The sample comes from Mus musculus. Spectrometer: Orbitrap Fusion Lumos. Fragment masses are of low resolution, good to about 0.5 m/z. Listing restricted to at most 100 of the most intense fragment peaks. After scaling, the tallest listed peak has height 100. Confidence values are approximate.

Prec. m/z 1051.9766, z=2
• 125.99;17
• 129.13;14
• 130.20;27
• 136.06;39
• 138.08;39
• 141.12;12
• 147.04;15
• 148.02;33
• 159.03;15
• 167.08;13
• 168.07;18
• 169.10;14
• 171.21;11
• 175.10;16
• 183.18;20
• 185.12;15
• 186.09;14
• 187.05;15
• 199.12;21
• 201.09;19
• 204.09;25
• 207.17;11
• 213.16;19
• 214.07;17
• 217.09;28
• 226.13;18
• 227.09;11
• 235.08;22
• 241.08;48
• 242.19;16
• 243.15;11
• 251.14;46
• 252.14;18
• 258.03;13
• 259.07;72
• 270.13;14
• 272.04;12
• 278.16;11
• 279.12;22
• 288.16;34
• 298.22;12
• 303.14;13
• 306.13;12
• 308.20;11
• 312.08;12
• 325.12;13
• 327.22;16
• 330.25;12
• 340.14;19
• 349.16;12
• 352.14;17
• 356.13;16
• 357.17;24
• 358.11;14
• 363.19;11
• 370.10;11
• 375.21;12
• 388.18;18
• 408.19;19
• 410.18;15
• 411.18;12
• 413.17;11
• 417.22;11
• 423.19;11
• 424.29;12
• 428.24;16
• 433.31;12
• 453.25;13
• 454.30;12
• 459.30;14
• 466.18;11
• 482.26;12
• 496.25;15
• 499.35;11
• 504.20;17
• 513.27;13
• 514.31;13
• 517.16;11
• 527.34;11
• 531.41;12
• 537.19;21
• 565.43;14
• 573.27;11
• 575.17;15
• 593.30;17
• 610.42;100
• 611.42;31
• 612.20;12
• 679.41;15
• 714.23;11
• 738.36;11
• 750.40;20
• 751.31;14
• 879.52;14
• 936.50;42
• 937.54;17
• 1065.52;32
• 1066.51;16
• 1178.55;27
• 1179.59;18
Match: FSASEASFLEGEAS[Phospho]PPLGAR (0.99)
Modified residues: phosphorylation on S14
Theoretical neutral mass: 2101.9358 Da
Backbone bonds with an ion: 7 of 19
Protein: Microtubule-associated serine/threonine-protein kinase 1 (Mast1, Q9R1L5)
Position in protein: 778-797
Neutral mass: 2101.939 Da
Order not shown by the fragments: F1-S2, S4-A6, S7-S14, P16-L17, G18-A19
Marked peaks:
  175.10 y1+
  207.17 a2+
  217.09 b2-H2O+
  235.08 b2+
  278.16 a3+
  288.16 b3-H2O+
  303.14 y3+
  306.13 b3+
  375.21 b4-H2O+
  504.20 b5-H2O+
  513.27 y5+
  575.17 b6-H2O+
  593.30 b6+
  610.42 y6+
  611.42 y6+ isotope
  679.41 y7-H3PO4+
  750.40 y8-H3PO4+
  879.52 y9-H3PO4+
  936.50 y10-H3PO4+
  937.54 y10-H3PO4+ isotope
  1065.52 y11-H3PO4+
  1066.51 y11-H3PO4+ isotope
  1178.55 y12-H3PO4+
  1179.59 y12-H3PO4+ isotope